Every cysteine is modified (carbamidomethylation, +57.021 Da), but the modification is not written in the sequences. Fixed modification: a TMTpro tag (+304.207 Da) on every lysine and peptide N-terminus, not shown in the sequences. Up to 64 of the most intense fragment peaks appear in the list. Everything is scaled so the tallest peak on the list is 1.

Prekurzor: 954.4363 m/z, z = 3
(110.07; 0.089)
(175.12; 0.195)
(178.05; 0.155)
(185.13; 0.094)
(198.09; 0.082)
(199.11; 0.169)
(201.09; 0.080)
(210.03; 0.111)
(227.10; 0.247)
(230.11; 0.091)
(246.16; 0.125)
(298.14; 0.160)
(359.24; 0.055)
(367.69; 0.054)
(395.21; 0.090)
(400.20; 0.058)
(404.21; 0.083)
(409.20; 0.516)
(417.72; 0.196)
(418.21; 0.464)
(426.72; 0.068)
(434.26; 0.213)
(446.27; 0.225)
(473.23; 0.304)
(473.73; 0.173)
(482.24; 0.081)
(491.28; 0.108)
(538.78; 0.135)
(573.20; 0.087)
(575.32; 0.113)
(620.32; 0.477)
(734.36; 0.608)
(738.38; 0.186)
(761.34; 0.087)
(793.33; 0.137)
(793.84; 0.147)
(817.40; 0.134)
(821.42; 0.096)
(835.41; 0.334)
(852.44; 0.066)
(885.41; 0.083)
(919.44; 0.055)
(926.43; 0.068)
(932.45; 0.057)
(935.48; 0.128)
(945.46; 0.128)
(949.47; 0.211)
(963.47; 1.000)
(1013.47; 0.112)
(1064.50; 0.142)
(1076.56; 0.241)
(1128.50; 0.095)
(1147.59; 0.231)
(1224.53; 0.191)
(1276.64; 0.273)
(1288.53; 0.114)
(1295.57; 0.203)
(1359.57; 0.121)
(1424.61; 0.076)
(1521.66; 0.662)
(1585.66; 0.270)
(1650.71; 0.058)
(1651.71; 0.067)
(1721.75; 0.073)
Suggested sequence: EGENTQIAEPEACDQM(ox)YESLAR
Match confidence: 0.99
Also possible: nothing close
Molecular formula: C111[13C]7H186N30[15N]2O46S2
Precursor mass error: +1.9 ppm
Matched intensity: 75%
Measured neutral mass: 2860.287 Da
Matched peaks: y1 +R at 175.12, y2 +A at 246.16, y3 +L at 359.24, y4 +S at 446.27, y5 +E at 575.32, y6 +Y at 738.38, y7 +M(ox) at 885.41, y8 +Q at 1013.47, y9 +D at 1128.50, y10 +C at 1288.53, y11 +A at 1359.57, y13 +PE at 1585.66, y13++ at 793.33, b1 +E at 434.26, b2 +G at 491.28, b3 +E at 620.32, b4 +N at 734.36, b5 +T at 835.41, b6 +Q at 963.47, b7 +I at 1076.56, b8 +A at 1147.59, b9 +E at 1276.64, y7-CH4SO at 821.42, y8-CH4SO at 949.47, y9-CH4SO at 1064.50, y10-CH4SO at 1224.53, y11-CH4SO at 1295.57, y12-CH4SO at 1424.61, y13-CH4SO at 1521.66, y13-CH4SO++ at 761.34, y14-CH4SO at 1650.71, y15-CH4SO at 1721.75, b5-H2O at 817.40, b6-H2O at 945.46, a6 at 935.48, int(IA) at 185.13, int(EP-CO) at 199.11, int(AE) at 201.09, int(EP) at 227.10, int(TQ) at 230.11, int(AEP) at 298.14, int(PEACD) at 573.20, y13++ M+1 at 793.84, y14-CH4SO M+1 at 1651.71

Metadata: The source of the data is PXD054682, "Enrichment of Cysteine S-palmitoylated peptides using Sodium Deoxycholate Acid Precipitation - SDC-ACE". Species listed for the study: Acyrthosiphon pisum and Mus musculus. Sample conditions: material: tissue membrane protein fraction (pooled TMT mix of six tissues); tmt channels: kidney, heart, brain, liver, brown adipose tissue, white adipose tissue (2 replicates each), tissue mixture; extract: SDC-ACE enriched de-palmitoylated peptides; method: TMTpro labelling, high pH RP fractionation, Orbitrap Exploris 480, HCD; fraction: high pH fraction 04. The enzyme used for digestion was trypsin. Fragmentation | HCD.